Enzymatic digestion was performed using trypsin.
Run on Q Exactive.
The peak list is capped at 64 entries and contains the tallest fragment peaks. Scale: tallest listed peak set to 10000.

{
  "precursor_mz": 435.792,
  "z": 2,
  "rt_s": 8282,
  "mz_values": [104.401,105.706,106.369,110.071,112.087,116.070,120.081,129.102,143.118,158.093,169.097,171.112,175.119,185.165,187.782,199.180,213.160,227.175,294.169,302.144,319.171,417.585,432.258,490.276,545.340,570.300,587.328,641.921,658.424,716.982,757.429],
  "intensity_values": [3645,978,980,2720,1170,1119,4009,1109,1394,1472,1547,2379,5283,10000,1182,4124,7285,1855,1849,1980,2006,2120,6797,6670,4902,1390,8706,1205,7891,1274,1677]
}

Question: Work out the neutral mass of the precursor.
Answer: Evaluating 2 × (m/z − 1.00728) gives 869.569 Da.

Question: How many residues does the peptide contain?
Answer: The peptide has 8 residues.

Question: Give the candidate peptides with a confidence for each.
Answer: LVILISGR
Assignment confidence: 99%

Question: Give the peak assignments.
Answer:
mz,ion
112.087,imm R-NH3
158.093,y1-NH3
175.119,y1
185.165,a2
199.180,internal-IL-CO
213.160,b2
227.175,internal-IL
302.144,y3-NH3
319.171,y3
432.258,y4
545.340,y5
658.424,y6

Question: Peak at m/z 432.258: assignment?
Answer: Peak m/z 432.258 -> y4: the last 4 residues (ISGR), charge 1+.

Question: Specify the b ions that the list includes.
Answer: b2.

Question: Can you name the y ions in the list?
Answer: y1, y3, y4, y5 and y6.

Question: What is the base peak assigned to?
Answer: For m/z 185.165, the assignment is a2: the first 2 residues (LV), charge 1+, minus CO.